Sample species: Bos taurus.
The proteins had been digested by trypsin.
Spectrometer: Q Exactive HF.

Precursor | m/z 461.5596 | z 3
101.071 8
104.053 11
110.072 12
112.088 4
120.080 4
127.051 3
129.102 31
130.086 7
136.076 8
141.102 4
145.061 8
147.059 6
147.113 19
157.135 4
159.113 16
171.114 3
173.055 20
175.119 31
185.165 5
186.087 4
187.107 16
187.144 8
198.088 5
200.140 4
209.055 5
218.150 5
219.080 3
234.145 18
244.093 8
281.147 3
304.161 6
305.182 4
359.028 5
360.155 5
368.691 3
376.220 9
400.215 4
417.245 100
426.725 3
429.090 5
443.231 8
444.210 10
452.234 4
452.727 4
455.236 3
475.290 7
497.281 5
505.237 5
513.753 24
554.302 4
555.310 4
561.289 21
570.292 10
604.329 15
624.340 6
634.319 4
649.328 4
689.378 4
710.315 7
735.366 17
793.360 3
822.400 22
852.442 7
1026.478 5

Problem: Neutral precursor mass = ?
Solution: 1381.657 Da, i.e. (m/z − 1.00728) × 3.

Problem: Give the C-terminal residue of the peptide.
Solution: Lysine [K].

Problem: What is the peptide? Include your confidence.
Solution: DGAIC[Propionamide]YKPTESK (99%)

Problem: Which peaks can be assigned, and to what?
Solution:
y(1): 147.11
y(2): 234.15
y(5): 561.29
y(5)++: 281.15
y(6): 689.38
y(7): 852.44
y(7)++: 426.73
y(8): 1026.48
y(8)++: 513.75
y(9)++: 570.29
y(11)++: 634.32
b(2): 173.06
b(3): 244.09
y(1)-H2O: 129.10
y(1)-NH3: 130.09
y(8)-NH3++: 505.24
a(2): 145.06
imm. Y: 136.08